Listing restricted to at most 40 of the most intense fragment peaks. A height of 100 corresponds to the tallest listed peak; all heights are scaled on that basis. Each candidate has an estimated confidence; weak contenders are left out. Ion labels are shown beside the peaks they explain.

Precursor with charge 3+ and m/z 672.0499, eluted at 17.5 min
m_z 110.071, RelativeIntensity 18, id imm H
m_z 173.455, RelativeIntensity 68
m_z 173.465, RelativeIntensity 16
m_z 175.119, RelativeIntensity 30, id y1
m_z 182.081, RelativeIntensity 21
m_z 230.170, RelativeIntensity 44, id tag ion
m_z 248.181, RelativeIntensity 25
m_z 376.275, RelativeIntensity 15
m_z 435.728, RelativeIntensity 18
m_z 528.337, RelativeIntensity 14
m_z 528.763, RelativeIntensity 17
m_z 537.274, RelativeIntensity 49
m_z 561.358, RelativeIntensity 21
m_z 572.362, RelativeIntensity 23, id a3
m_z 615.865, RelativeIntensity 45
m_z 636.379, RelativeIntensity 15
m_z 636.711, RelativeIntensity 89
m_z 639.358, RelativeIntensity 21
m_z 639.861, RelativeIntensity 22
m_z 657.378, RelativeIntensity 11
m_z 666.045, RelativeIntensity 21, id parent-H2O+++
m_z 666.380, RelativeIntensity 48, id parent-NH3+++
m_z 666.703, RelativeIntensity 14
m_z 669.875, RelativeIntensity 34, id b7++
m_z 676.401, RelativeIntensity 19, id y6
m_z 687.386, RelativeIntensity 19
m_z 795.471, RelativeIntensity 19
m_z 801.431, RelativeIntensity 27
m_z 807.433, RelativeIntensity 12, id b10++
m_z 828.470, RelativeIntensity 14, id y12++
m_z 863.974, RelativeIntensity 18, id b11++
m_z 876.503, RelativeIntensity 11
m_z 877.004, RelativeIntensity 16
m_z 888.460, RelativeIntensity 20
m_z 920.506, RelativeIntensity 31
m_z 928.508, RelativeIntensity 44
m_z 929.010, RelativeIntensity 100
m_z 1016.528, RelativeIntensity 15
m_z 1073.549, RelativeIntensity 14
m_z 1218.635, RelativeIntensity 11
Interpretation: [+229.1629]-ELQHEK[+229.1629]DTSSLLR, 99%
Mods: a TMT 6/10/11-plex tag on the N-terminus and a TMT 6/10/11-plex tag on K6
Molecular formula: C81[13C]8H150N22[15N]2O28
Precursor error: +0.9 ppm
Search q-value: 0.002
Measured neutral mass: 2013.128 Da
Further peaks fit a co-eluting peptide: [+229.1629]-GQLPSGSSQFPHGQK[+229.1629], 3+, precursor 671.70. Ions: y1 at 376.275, b3 at 528.337, y3 at 561.358, y5 at 795.471, b10 at 1218.635

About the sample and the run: Derived from Homo sapiens. Experimental condition: material: sperm from semen; clinical group: normal. Digestion enzyme: trypsin. Fragmentation by HCD; spectra measured on Orbitrap Fusion.